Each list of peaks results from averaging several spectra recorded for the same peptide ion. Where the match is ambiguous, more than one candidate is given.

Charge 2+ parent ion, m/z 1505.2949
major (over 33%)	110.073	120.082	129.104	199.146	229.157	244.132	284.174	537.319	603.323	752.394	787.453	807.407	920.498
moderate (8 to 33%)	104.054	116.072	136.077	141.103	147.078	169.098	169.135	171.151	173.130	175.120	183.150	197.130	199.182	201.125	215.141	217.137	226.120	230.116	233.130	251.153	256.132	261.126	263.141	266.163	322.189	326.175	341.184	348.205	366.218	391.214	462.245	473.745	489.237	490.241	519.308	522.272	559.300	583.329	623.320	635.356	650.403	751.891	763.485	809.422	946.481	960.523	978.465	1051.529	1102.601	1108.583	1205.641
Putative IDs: {"ALHEAIGDIM(+15.99)VSVHTGNGSIDLIIPGVHK": 0.70, "ALHEAIGDIMVSVH(+15.99)TGNGSIDLIIPGVHK": 0.20}
Positional isomers that this scan does not fully resolve.
Organism: Escherichia coli
Ions assigned (first sequence):
mz,ion
284.174,y2+
537.319,y5+
650.403,y6+
763.485,y7+
322.189,b3+
522.272,b5+
635.356,b6+
807.407,b8+
920.498,b9+
129.104,y1-H2O+
266.163,y2-H2O+
366.218,y3-NH3+
1102.601,b11-CH4SO+
391.214,int PGVH
104.054,M immonium
110.073,H immonium

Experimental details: Species: Escherichia coli. How were the ions fragmented? By HCD.